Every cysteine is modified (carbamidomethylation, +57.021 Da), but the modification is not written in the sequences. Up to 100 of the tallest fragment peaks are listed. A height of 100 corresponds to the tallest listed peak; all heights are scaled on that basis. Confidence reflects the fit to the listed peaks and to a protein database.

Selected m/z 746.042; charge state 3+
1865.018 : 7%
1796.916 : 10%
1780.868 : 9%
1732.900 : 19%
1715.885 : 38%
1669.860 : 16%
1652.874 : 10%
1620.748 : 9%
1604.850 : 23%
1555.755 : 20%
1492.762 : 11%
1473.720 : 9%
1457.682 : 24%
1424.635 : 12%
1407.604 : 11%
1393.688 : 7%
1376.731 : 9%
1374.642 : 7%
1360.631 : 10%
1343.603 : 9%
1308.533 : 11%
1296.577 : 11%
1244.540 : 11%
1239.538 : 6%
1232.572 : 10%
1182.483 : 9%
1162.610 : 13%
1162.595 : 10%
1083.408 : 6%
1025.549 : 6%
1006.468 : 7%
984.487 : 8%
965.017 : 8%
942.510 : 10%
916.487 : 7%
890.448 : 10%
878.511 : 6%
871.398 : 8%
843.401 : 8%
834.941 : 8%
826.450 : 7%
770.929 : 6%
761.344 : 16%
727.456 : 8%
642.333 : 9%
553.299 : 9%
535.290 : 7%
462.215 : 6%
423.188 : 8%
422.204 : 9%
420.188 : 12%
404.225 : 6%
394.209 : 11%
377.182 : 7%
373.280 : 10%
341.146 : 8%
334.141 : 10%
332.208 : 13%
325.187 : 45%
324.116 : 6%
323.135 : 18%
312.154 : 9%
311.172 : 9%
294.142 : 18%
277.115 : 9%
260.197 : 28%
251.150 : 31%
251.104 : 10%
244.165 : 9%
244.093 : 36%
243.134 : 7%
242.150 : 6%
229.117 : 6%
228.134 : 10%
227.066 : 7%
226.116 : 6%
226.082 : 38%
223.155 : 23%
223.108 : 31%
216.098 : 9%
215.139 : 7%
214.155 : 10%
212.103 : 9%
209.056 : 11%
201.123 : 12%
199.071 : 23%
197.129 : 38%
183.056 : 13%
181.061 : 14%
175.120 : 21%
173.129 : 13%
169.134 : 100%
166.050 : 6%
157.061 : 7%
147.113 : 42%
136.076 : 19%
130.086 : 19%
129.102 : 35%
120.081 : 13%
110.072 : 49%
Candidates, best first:
1. ENPVQLDTLHM[Oxidation]GHEM[Oxidation]VIIK (98%)
Modifications: oxidation on M11 and oxidation on M15
Molecular formula: C96H158N26O31S2
Monoisotopic mass: 2235.1028 Da
Share of listed intensity explained: 36%
Bond coverage: 8 of 18
Fragment assignments:
| m/z | ion |
|---|---|
| 110.072 | imm H |
| 129.102 | y1-H2O |
| 130.086 | y1-NH3 |
| 147.113 | y1 |
| 216.098 | a2 |
| 226.082 | b2-H2O |
| 227.066 | b2-NH3 |
| 244.093 | b2 |
| 260.197 | y2 |
| 311.172 | int NPV |
| 323.135 | b3-H2O |
| 324.116 | b3-NH3 |
| 325.187 | int PVQ |
| 341.146 | b3 |
| 373.280 | y3 |
| 422.204 | b4-H2O |
| 423.188 | b4-NH3 |
| 553.299 | int PVQLD |
| 878.511 | y8-CH4SO |
| 890.448 | y15-NH3^2 |
| 942.510 | y8 |
| 1025.549 | y9-CH4SO |
| 1162.610 | y10-CH4SO |
| 1376.731 | y12-CH4SO |
| 1555.755 | y13 |
| 1604.850 | y14-CH4SO |
| 1732.900 | y15-CH4SO |
| 1796.916 | y15 |

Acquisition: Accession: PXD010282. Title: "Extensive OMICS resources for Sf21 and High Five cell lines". Organisms in this study: Spodoptera frugiperda and Trichoplusia ni. Sample details: strain: Sf21; material: cells; extract: tryptic peptides, high pH reversed-phase prefractionated; method: MaxQuant Andromeda peak list, HCD FTMS. The sample was digested using trypsin. Fragments with a clear isotope pattern were recalculated as singly charged ions.